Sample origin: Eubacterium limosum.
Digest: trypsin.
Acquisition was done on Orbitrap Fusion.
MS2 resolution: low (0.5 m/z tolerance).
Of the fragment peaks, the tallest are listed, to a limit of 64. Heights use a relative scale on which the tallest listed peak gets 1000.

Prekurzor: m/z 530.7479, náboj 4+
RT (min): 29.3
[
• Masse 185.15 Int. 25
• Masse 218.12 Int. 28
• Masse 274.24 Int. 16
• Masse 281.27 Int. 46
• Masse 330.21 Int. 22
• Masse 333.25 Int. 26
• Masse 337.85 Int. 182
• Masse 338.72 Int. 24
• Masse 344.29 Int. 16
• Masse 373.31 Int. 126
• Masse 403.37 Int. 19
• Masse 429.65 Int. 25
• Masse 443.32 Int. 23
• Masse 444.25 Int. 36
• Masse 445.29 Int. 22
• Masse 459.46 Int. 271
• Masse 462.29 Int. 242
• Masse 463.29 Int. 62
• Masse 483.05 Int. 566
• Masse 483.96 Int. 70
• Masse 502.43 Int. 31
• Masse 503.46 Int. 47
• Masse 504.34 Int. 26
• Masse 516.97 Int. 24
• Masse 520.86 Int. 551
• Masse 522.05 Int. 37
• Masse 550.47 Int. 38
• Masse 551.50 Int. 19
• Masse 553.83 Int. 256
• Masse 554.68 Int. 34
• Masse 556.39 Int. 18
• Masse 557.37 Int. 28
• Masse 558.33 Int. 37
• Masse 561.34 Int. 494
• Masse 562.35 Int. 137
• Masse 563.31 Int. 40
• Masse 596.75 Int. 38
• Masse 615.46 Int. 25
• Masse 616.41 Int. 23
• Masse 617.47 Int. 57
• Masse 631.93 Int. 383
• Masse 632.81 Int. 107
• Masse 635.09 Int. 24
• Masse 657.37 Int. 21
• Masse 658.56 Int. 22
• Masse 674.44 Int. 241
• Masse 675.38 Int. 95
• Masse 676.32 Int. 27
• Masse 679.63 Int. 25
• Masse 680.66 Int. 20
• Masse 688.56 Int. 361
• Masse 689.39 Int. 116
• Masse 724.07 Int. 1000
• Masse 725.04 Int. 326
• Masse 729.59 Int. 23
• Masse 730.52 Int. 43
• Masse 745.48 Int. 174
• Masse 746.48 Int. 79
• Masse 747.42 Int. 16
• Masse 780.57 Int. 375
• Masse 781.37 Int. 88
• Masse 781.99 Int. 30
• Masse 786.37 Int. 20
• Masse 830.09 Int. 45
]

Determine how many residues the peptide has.
It contains 18 residues.

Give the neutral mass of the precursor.
Subtract 1.00728 from the m/z and multiply the result by 4: 2118.962 Da.

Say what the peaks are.
y2 218.12
y3 333.25
y6++ 337.85
y7++ 373.31
y4-H2O 444.25
b11+++ 459.46
y4 462.29
y4 iso1 463.29
b12+++ 483.05
b13+++ 520.86
b9++ 550.47
b14+++ 553.83
y5 561.34
y5 iso1 562.35
b10++ 631.93
y6 674.44
y6 iso1 675.38
b11++ 688.56
b12++ 724.07
y7 745.48
y7 iso1 746.48
b13++ 780.57
b14++ 830.09

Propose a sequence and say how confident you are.
KDHEDESEEYLALVEDAK
P(correct): 99%

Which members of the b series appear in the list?
b9, b10, b11, b12, b13 and b14.

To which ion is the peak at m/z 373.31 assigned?
m/z 373.31, ion y7++, the last 7 residues (ALVEDAK), charge 2+.